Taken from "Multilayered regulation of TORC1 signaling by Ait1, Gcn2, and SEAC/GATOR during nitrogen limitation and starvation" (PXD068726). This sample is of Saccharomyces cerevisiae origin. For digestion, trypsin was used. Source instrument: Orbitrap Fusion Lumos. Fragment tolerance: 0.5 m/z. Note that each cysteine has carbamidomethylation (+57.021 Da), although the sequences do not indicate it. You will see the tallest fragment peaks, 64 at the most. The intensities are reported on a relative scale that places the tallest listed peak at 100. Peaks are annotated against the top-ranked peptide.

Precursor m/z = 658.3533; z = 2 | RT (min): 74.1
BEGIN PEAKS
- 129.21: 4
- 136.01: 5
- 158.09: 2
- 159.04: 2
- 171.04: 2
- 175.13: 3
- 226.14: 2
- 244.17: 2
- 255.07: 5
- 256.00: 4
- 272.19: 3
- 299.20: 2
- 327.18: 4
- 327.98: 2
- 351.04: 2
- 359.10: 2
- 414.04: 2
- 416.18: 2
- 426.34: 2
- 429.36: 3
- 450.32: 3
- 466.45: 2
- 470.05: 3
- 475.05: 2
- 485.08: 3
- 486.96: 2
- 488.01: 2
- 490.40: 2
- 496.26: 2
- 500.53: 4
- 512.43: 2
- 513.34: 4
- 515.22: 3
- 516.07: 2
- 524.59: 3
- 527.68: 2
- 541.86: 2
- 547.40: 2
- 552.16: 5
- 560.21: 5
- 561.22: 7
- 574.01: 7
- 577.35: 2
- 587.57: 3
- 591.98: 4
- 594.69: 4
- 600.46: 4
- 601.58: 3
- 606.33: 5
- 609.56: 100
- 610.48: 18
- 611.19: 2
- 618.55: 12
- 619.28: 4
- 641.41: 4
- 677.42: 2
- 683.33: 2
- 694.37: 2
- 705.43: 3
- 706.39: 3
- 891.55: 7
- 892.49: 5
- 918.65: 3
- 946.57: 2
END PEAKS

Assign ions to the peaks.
[(175.13, "y1"), (272.19, "y2"), (416.18, "y4"), (513.34, "y5"), (171.04, "b2"), (327.18, "b3"), (158.09, "y1-NH3"), (496.26, "y5-NH3"), (891.55, "y9-H3PO4"), (606.33, "b6-H3PO4"), (705.43, "b7-H3PO4"), (946.57, "b10-H3PO4"), (299.20, "a3"), (609.56, "parent-H3PO4(2+)")]

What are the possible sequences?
{"VARPLS[+79.9663]VPGSPR": 0.98}